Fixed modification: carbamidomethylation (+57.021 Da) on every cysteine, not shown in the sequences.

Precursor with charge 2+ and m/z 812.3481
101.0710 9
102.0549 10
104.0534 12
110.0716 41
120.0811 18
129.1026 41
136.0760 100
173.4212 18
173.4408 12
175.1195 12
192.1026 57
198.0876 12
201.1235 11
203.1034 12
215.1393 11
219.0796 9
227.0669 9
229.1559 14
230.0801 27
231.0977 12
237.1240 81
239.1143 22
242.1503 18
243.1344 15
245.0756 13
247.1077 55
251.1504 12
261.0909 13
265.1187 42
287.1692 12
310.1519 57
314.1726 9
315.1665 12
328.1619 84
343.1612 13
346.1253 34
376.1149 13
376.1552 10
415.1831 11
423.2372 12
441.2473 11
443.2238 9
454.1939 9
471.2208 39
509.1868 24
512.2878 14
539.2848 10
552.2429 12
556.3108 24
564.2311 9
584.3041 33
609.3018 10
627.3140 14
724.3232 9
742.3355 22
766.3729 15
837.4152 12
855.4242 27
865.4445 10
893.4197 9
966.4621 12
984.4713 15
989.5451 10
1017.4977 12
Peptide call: YTEDMELDDAIHTA (prob. 0.99)
Mods: none; Elemental formula: C68H102N16O28S; Calculated mass: 1622.6770 Da; Mass error: +2.8 ppm; Matched intensity: 62%; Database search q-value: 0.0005; Observed mass: 1622.682 Da; Order not shown by the fragments: Y1-T2, E3-D4, H12-A14
Assignments: 328.1619 [y3], 441.2473 [y4], 512.2878 [y5], 627.3140 [y6], 742.3355 [y7], 855.4242 [y8], 984.4713 [y9], 265.1187 [b2], 509.1868 [b4], 310.1519 [y3-18], 423.2372 [y4-18], 609.3018 [y6-18], 724.3232 [y7-18], 837.4152 [y8-18], 966.4621 [y9-18], 247.1077 [b2-18], 376.1552 [b3-18], 237.1240 [a2], 203.1034 [int TE-28], 215.1393 [int EL-28], 227.0669 [int ED-18], 231.0977 [int TE], 239.1143 [int HT], 243.1344 [int EL], 245.0756 [int ED], 251.1504 [int IH], 261.0909 [int ME], 346.1253 [int TED], 415.1831 [int LDDA], 102.0549 [imm E], 104.0534 [imm M], 110.0716 [imm H], 136.0760 [imm Y]

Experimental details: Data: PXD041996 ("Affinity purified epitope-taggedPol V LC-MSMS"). The sample analysed here came from Arabidopsis thaliana. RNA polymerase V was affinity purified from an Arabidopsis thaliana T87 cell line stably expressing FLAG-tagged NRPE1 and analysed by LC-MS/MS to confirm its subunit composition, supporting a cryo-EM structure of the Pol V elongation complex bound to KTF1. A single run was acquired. Conditions of this sample: strain: T87 cell line; material: cultured cells; genotype: stably expressing 3xFLAG-10xHis-NRPE1 and GFP; extract: anti-FLAG affinity purified Pol V complex; medium: JPL3 medium. The protease here was trypsin. Tandem mass spectra were obtained on Q Exactive by means of HCD fragmentation.